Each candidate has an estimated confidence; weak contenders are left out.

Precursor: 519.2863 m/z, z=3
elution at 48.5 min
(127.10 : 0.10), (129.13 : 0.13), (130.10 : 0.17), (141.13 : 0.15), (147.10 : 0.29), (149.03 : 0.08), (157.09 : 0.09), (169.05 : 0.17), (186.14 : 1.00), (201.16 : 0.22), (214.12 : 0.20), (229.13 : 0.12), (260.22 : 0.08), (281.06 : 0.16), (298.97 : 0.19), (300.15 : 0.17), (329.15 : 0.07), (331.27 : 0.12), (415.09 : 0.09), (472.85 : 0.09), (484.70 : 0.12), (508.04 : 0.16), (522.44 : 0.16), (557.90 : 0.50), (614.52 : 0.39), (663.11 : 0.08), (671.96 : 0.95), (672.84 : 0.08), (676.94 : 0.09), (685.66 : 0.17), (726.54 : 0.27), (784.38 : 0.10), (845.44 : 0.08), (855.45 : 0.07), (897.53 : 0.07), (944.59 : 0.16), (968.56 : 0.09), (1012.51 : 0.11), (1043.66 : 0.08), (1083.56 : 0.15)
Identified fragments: [(147.10, "y1 +K"), (260.22, "y2 +I"), (331.27, "y3 +A"), (845.44, "y7"), (944.59, "y8 +V"), (472.85, "y8²⁺"), (1043.66, "y9 +V"), (522.44, "y9²⁺"), (557.90, "y10²⁺ +A"), (614.52, "y11²⁺ +I"), (671.96, "y12²⁺ +D"), (214.12, "b2 +NV"), (329.15, "b3 +D"), (129.13, "y1-H2O"), (130.10, "y1-NH3"), (663.11, "y12-H2O²⁺"), (186.14, "a2")]
Match: NVDIAVVNREDAIK
Estimated confidence: 99%
Modified residues: none | Formula: C66H114N20O23 | Cleavages seen: 9 of 13 | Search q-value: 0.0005 | Protein: NADH-quinone oxidoreductase subunit D (nuoD, A0ABU5LNN9) | Position in protein: 220-233 | Neutral mass: 1554.837 Da | Stretches of unproven order: N1-V2, N8-D11

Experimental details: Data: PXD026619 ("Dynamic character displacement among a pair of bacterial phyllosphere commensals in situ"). Organisms in this study: Rhizobium sp. Leaf68 and Sphingomonas sp. Leaf257. For digestion, trypsin was used. Run on Orbitrap Fusion, fragmented with HCD. Expect fragment mass errors of up to 0.5 m/z.